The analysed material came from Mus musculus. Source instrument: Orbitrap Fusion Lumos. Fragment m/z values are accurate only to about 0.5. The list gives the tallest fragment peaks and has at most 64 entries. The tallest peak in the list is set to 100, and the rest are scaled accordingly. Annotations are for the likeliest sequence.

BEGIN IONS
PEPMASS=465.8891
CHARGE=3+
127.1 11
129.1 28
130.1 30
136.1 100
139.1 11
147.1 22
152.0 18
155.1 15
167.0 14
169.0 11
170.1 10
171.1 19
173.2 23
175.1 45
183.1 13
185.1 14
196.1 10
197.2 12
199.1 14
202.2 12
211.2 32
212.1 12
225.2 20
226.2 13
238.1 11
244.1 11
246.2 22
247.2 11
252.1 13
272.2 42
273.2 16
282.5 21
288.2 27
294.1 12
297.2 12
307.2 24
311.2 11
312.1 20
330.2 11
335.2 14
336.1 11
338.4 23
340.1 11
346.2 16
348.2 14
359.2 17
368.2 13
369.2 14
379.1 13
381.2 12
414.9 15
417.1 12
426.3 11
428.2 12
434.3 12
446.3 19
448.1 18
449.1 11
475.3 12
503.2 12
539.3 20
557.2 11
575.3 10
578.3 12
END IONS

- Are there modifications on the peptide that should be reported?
  Yes, modified as follows: phosphorylation on S3.

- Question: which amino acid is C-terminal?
  Arginine, R.

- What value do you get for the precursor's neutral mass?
  (m/z − 1.00728) × 3 = 1394.645 Da.

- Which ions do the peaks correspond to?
  175.1,y1
246.2,y2
446.3,y4
359.2,y3
575.3,y5

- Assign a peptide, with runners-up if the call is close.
  EGS[Phospho]PLKEESLAR
Confidence: secure

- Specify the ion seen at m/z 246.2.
  The peak at m/z 246.2 belongs to y2, i.e. the last 2 residues (AR), charge 1+.